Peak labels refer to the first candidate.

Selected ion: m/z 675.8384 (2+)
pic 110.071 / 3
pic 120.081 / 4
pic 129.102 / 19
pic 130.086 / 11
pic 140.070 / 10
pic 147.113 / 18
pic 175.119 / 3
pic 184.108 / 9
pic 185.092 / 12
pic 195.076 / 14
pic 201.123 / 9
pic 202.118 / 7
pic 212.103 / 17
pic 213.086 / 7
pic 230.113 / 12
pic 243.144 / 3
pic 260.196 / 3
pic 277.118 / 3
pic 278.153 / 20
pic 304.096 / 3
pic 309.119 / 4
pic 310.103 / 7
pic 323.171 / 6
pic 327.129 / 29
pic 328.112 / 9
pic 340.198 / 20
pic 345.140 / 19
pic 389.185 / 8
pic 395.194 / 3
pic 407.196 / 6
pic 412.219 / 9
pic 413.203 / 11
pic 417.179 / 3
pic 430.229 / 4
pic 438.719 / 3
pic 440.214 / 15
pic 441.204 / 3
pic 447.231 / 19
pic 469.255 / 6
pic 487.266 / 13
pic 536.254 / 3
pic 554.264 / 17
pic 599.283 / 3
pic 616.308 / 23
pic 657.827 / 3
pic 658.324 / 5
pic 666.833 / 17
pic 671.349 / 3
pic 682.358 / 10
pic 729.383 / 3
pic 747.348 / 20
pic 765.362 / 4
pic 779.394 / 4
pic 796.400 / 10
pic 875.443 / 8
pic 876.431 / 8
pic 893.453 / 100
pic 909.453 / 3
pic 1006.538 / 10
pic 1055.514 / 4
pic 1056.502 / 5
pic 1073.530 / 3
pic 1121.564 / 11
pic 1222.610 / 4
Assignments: {"147.113": "y1 +K", "278.153": "y2 +M", "407.196": "y3 +E", "554.264": "y4 +F", "682.358": "y5 +K", "796.400": "y6 +N", "893.453": "y7 +P", "447.231": "y7++", "1006.538": "y8 +I", "1121.564": "y9 +D", "1222.610": "y10 +T", "230.113": "b2 +QT", "345.140": "b3 +D", "1073.530": "b9", "129.102": "y1-H2O", "130.086": "y1-NH3", "389.185": "y3-H2O", "536.254": "y4-H2O", "875.443": "y7-H2O", "876.431": "y7-NH3", "438.719": "y7-NH3++", "212.103": "b2-H2O", "213.086": "b2-NH3", "327.129": "b3-H2O", "328.112": "b3-NH3", "440.214": "b4-H2O", "1055.514": "b9-H2O", "1056.502": "b9-NH3", "202.118": "a2", "666.833": "precursor-H2O++", "243.144": "NK internal", "277.118": "FE internal", "340.198": "PNK internal", "487.266": "PNKF internal", "616.308": "PNKFE internal", "747.348": "PNKFEM internal", "120.081": "Imm-F"}
Best hit: QTDIPNKFEMK
How sure: high
Modifications: none
Theoretical neutral mass: 1349.6649 Da
Bonds covered: 10 of 10
Organism: Mus musculus
Precursor neutral mass: 1349.662 Da
Order not fixed by the main ion series: none

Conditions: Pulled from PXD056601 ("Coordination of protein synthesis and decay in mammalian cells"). The sample derives from Mus musculus. Enzymatic digestion was performed using trypsin. Precursors were fragmented using HCD; instrument: Orbitrap Exploris 480.